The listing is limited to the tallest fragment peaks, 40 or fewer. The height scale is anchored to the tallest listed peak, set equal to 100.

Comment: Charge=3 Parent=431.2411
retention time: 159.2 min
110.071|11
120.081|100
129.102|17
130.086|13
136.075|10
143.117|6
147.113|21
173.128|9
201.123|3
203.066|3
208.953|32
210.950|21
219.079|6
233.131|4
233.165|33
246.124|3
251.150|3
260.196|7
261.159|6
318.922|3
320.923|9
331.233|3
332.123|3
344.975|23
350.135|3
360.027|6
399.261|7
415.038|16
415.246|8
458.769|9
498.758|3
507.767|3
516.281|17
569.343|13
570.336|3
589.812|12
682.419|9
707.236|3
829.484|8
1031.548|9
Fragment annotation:
y1 +K	147.113
y2 +L	260.196
y3 +A	331.233
y5 +HT	569.343
y6 +L	682.419
y7 +F	829.484
y7 2+	415.246
y8 2+ +S	458.769
y9 +N(deam)	1031.548
y9 2+	516.281
y10 2+ +F	589.812
b2 +IF	261.159
y1-H2O	129.102
y1-NH3	130.086
y9-NH3 2+	507.767
a2	233.165
int. N(deam)S	203.066
int. LH	251.150
int. FN(deam)S-H2O	332.123
int. FN(deam)S	350.135
immonium H	110.071
immonium F	120.081
Hits: {"IFN(deam)SFLHTALK": 0.99}
Mods: deamidation on N3; Bond coverage: 9 of 10; Precursor neutral mass: 1290.701 Da; Order taken from the database: H7-T8

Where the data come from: Organism(s): Homo sapiens. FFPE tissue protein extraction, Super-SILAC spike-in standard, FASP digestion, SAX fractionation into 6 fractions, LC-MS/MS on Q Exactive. Experimental condition: material: prostate tissue (FFPE); method: Super-SILAC spike-in, Q Exactive; extract: whole cell protein extract, FASP, SAX fractionated. Peptides were generated by digestion with trypsin. Fragmented using HCD.